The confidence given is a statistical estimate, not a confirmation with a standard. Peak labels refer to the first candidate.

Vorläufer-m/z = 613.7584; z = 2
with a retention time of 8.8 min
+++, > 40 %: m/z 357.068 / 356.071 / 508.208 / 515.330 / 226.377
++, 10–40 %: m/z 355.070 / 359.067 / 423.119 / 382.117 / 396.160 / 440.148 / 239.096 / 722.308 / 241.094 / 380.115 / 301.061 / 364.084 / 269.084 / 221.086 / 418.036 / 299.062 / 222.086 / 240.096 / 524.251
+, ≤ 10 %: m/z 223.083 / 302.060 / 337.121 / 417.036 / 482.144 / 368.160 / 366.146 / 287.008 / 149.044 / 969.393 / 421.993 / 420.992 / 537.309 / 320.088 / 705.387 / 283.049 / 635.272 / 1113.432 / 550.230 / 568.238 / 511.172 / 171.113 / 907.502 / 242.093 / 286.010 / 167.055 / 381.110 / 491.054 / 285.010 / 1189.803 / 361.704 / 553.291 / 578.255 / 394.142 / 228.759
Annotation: 578.255 is y6, 635.272 is y7 +G, 722.308 is y8 +S, 1113.432 is y12, 171.113 is b2 +LG
Candidates, best first: {"LGSSC(cam)SGSGDSGR": "90%"}
Calculated monoisotopic mass: 1225.4993 Da
Bond coverage: 5 of 12
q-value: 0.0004
Source protein: Filaggrin-2 (FLG2, Q5D862)
Location: 263-275
Protein's organism: Homo sapiens

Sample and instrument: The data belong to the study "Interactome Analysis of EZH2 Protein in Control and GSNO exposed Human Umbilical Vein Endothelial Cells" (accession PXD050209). Taxonomy: Homo sapiens. The sample: strain: HUVEC; material: endothelial cell lysate; extract: EZH2 immunoprecipitate. The enzyme used for digestion was trypsin. The spectra come from Orbitrap Exploris 240, and fragmentation was by HCD.